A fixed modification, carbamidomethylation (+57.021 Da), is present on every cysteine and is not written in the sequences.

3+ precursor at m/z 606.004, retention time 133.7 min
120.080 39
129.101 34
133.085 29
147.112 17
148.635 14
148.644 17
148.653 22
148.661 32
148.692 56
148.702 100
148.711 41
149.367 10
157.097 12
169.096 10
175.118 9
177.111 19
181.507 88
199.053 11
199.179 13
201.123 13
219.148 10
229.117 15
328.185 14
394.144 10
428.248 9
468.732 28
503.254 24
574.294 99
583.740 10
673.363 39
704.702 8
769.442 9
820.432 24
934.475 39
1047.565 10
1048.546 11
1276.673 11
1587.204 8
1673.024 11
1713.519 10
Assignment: GVVTAIDLLNFVAAQER
Confidence: secure, 99%
PTMs: none
Chemical formula: C81H134N22O25
Theoretical neutral mass: 1814.9890 Da
Share of listed intensity explained: 37%
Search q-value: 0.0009
From protein: Cystathionine beta-synthase (CBS, P35520)
Matched peaks: 175.12 -> y1; 503.25 -> y4; 574.29 -> y5; 673.36 -> y6; 820.43 -> y7; 934.48 -> y8; 1047.57 -> y9; 157.10 -> b2; 428.25 -> b5; 769.44 -> b8; 328.19 -> y6-H2O(2+); 129.10 -> a2; 120.08 -> F immonium

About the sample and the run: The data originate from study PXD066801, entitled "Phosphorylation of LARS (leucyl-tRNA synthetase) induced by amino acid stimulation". Sample species: Homo sapiens. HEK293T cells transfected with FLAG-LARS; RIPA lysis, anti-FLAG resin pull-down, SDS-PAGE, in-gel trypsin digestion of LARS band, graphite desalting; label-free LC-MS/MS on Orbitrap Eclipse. Experimental condition: strain: HEK293T; material: cells; genotype: overexpression of FLAG-tagged LARS; extract: anti-FLAG affinity purification, in-gel digest of LARS band. Protease for the digest: trypsin. The spectra were recorded on Orbitrap Eclipse.